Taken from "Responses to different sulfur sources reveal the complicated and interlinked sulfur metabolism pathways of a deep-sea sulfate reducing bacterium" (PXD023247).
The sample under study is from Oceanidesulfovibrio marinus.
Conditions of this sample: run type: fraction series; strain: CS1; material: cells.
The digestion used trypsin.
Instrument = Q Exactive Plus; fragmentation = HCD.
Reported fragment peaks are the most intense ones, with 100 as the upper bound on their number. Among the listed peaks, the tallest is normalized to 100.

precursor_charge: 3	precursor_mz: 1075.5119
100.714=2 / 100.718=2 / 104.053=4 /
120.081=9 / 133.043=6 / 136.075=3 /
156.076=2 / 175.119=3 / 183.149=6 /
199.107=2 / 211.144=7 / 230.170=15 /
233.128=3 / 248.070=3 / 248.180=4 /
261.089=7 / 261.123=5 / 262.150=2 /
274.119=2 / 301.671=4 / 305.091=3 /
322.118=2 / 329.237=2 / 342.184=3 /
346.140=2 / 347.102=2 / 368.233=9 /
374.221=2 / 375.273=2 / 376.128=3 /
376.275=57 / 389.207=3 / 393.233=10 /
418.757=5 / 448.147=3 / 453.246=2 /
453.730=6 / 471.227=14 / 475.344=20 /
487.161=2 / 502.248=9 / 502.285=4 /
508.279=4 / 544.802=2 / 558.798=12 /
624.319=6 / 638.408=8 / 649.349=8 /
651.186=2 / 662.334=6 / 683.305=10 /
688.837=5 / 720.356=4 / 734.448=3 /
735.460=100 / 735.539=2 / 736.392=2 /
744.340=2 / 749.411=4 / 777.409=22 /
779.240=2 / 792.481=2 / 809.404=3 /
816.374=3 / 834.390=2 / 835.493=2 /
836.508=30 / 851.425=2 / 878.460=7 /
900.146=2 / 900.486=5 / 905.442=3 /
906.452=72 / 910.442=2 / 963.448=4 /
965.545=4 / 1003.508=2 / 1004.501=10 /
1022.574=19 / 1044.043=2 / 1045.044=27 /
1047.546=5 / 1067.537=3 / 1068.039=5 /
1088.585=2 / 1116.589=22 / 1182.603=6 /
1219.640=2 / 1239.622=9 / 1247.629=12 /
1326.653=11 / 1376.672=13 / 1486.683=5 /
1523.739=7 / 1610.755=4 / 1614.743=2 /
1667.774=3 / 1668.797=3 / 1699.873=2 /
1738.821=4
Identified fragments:
- 376.275: y1 +K[+229.1629]
- 475.344: y2 +V
- 638.408: y3 +Y
- 735.460: y4 +P
- 368.233: y4^2+
- 836.508: y5 +T
- 418.757: y5^2+
- 965.545: y6 +E
- 1022.574: y7 +G
- 1182.603: y8 +C[+57.0215]
- 1239.622: y9 +G
- 1326.653: y10 +S
- 1486.683: y11 +C[+57.0215]
- 1614.743: y13 +GA
- 374.221: b2 +[+229.1629]-GS
- 502.285: b3 +Q
- 649.349: b4 +F
- 777.409: b5 +Q
- 906.452: b6 +E
- 1003.508: b7 +P
- 1116.589: b8 +L
- 1247.629: b9 +M
- 1376.672: b10 +E
- 1523.739: b11 +F
- 1738.821: b14 +SGA
- 749.411: a5
- 878.460: a6
- 1219.640: a9
- 183.149: int PL-CO
- 199.107: int TP
- 211.144: int PL
- 233.128: int PY-CO
- 248.070: int C[+57.0215]S
- 261.089: int ME
- 261.123: int PY
- 305.091: int C[+57.0215]SG
- 342.184: int PLM
- 347.102: int C[+57.0215]GE
- 376.128: int SGAC[+57.0215]
- 448.147: int C[+57.0215]GET
- 471.227: int EPLM
- 104.053: imm(M)
- 120.081: imm(F)
- 133.043: imm(C(cam))
- 136.075: imm(Y)
- 230.170: tag ion
Rank 1: [+229.1629]-GSQFQEPLMEFSGAC[+57.0215]SGC[+57.0215]GETPYVK[+229.1629] - 0.99
Mods: a TMT 6/10/11-plex tag on the N-terminus, carbamidomethylation on C15, carbamidomethylation on C18 and a TMT 6/10/11-plex tag on K25 | Elemental formula: C134[13C]8H216N32[15N]2O45S3 | Calculated monoisotopic mass: 3223.5030 Da | Precursor mass error: +3.4 ppm | Backbone bonds with an ion: 22 of 24 | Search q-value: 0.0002 | Protein match: Pyruvate:ferredoxin oxidoreductase (nifJ, A0ABX6NC80) | Location: 795-819 | Taxon: Oceanidesulfovibrio marinus | Neutral mass: 3223.514 Da